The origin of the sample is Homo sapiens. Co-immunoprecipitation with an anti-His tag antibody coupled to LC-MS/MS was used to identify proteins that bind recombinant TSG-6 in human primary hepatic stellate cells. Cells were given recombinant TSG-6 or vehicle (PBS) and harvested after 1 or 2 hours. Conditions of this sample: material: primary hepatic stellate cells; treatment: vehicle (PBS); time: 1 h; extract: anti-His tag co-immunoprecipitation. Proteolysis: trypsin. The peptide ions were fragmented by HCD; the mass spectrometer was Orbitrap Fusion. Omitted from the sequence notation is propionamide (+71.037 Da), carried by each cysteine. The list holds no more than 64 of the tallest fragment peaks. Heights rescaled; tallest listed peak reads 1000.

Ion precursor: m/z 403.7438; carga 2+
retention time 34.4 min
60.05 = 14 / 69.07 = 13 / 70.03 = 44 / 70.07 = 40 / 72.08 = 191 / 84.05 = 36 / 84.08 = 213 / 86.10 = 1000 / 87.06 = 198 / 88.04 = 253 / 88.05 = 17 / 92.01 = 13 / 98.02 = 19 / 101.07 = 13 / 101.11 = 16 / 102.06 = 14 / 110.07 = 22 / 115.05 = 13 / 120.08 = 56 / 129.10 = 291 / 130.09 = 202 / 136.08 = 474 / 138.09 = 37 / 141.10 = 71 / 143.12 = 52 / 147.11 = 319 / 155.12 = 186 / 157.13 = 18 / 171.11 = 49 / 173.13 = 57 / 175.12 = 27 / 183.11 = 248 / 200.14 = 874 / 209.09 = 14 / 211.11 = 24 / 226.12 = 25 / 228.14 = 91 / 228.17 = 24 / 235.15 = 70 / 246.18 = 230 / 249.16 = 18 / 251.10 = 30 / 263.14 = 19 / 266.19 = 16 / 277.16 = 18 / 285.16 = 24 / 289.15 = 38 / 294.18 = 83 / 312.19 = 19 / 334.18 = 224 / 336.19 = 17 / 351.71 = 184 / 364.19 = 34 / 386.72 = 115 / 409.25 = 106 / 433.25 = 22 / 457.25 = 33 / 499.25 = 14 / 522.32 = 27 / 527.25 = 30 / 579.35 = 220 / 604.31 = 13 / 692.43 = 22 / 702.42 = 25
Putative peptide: NLGLYVK
Match probability: 99%
PTMs: none | Calculated mass: 805.4698 Da | Precursor mass error: +4.0 ppm | Explained intensity: 73% | Bond coverage: 6 of 6 | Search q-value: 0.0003 | Protein's organism: Homo sapiens | Neutral mass: 805.473 Da
Annotation: y1 = 147.11; y2 = 246.18; y3 = 409.25; y4 = 522.32; y5 = 579.35; y6 = 692.43; b2 = 228.14; b3 = 285.16; y1-H2O = 129.10; y1-NH3 = 130.09; y2-H2O = 228.17; b2-NH3 = 211.11; a1 = 87.06; a2 = 200.14; int LG-CO = 143.12; int LG = 171.11; int YV-CO = 235.15; int LY-CO = 249.16; int YV = 263.14; int LY = 277.16; int GLY = 334.18; int GLYV = 433.25; immonium V = 72.08; immonium K-NH3 = 84.08; immonium L/I = 86.10; immonium K = 101.11; immonium Y = 136.08